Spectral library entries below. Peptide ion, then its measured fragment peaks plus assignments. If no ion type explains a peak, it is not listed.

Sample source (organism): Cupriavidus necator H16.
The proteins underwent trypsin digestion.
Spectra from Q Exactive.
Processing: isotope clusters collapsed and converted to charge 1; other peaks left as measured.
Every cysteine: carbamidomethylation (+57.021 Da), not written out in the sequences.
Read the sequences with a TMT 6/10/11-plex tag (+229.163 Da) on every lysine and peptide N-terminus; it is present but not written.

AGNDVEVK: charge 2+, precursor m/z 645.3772
102.056 20 imm. E
230.171 451 intact tag
273.214 51 a_1
301.209 68 b_1
358.231 21 b_2
376.277 139 y_1
475.346 56 y_2
587.300 146 b_4
604.389 38 y_3
686.369 29 b_5
703.457 68 y_4
815.411 81 b_6
914.484 49 b_7
989.547 39 y_7
1289.752 999 prec
Confidence: 99%